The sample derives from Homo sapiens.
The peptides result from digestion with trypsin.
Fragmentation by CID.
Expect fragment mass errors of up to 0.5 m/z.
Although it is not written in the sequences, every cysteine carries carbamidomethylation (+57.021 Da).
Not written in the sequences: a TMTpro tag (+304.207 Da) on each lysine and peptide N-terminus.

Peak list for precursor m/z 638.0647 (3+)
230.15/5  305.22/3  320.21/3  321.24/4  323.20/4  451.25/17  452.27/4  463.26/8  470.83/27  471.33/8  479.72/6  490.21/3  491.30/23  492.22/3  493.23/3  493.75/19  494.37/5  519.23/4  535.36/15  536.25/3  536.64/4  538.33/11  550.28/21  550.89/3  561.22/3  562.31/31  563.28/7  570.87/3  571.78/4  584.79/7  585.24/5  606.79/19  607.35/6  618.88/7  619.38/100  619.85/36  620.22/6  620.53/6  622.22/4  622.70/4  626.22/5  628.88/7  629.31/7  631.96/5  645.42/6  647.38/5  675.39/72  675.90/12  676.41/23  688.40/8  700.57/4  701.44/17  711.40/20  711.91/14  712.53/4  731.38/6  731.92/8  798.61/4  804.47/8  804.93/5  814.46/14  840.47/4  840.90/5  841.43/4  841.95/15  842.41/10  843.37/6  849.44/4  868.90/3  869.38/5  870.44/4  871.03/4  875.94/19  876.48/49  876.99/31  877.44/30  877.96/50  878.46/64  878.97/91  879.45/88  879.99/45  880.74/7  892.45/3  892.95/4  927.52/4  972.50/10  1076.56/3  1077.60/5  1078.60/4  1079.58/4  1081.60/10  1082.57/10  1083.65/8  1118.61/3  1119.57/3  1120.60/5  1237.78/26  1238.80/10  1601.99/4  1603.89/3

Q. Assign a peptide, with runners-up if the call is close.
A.
- WAIPAEGKK | 99%

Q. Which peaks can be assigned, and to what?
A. 451.25 [y1]; 452.27 [y1 iso1]; 463.26 [a1]; 470.83 [y3^2+]; 491.30 [b1]; 492.22 [b1 iso1]; 535.36 [y4^2+]; 562.31 [b2]; 563.28 [b2 iso1]; 570.87 [y5^2+]; 619.38 [y6^2+]; 647.38 [a3]; 675.39 [b3]; 675.90 [y7^2+]; 711.40 [y8^2+]; 731.38 [b8^2+]; 972.50 [b6]; 1237.78 [y6]; 1238.80 [y6 iso1]